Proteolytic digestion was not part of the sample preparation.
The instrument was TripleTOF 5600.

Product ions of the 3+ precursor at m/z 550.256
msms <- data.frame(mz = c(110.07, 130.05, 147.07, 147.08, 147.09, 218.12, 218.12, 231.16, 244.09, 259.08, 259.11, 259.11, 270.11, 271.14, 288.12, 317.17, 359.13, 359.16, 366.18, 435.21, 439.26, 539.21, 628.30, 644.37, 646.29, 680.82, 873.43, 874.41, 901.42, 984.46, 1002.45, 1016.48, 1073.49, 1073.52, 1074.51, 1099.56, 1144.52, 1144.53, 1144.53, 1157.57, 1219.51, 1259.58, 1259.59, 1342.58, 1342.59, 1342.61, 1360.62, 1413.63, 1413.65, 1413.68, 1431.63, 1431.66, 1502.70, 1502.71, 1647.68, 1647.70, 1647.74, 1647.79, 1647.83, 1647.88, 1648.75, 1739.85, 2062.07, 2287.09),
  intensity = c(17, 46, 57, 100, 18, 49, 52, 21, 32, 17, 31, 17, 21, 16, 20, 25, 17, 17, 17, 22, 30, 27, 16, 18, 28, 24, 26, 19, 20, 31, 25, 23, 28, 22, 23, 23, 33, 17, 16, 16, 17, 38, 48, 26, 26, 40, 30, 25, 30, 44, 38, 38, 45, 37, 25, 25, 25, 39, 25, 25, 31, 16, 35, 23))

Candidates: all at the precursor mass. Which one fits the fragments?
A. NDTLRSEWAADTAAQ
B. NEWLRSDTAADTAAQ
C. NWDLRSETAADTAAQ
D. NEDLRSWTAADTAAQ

The answer is D, NEDLRSWTAADTAAQ. Match counts for b and y ions: 10 for A, 12 for B, 11 for C and 14 for D.

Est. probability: 0.99
Matched peaks:
m/z 147.08: y1
m/z 218.12: y2
m/z 244.09: b2
m/z 359.13: b3
m/z 628.30: b5
m/z 901.42: b7
m/z 1002.45: b8
m/z 1073.49: b9
m/z 1144.53: b10
m/z 1259.58: b11
m/z 1360.62: b12
m/z 680.82: b12^2+
m/z 1431.66: b13
m/z 1502.70: b14
m/z 130.05: y1-NH3
m/z 271.14: y3-H2O
m/z 984.46: b8-H2O
m/z 1342.59: b12-H2O
m/z 1413.65: b13-H2O
m/z 873.43: a7
m/z 1648.75: precursor
m/z 270.11: int. ADT-H2O
m/z 288.12: int. ADT
m/z 359.16: int. TAAD